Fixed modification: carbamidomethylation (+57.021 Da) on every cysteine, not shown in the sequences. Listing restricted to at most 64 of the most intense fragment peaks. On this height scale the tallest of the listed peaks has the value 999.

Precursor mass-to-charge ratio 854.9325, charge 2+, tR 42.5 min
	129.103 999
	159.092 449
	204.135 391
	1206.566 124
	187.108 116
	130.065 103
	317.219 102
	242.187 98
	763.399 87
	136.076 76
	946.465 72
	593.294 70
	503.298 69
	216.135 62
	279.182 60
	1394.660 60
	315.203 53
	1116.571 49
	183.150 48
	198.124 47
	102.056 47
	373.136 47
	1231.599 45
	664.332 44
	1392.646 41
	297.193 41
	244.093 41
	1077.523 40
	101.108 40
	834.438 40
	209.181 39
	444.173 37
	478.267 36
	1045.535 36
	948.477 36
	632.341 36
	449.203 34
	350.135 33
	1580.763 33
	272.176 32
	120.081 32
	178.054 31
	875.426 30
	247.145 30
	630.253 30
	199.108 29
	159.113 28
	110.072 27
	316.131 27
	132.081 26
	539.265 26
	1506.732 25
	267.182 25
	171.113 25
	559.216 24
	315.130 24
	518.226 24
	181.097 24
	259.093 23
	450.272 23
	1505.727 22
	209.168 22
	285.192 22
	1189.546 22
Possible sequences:
1. KSVYDAVANEEWLKG (99%)
Monoisotopic mass: 1707.8468 Da | Precursor error: +2.1 ppm | Matched intensity: 65% | Backbone bonds with an ion: 13 of 14 | Measured neutral mass: 1707.850 Da | Residues the ladder does not order: K14-G15
Labelled peaks:
204.135: y2
317.219: y3
503.298: y4
632.341: y5
875.426: y7
946.465: y8
1045.535: y9
1116.571: y10
1231.599: y11
1394.660: y12
1580.763: y14
216.135: b2
315.203: b3
478.267: b4
593.294: b5
664.332: b6
763.399: b7
834.438: b8
948.477: b9
1077.523: b10
539.265: b10^2
1206.566: b11
1392.646: b12
1505.727: b13
187.108: y2-NH3
198.124: b2-H2O
199.108: b2-NH3
297.193: b3-H2O
1189.546: b11-NH3
101.108: a1
450.272: a4
171.113: internal AV
242.187: internal LK
244.093: internal NE
259.093: internal EE
315.130: internal ANE
316.131: internal EW
350.135: internal YDA
373.136: internal NEE
444.173: internal ANEE
449.203: internal VYDA
559.216: internal NEEW
102.056: immonium E
136.076: immonium Y
159.092: immonium W
1506.732: b13 M+1

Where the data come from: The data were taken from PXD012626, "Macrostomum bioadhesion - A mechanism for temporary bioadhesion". Organism: Macrostomum lignano. Digestion protease: Lys-N. Instrument: Q Exactive (fragmentation by HCD).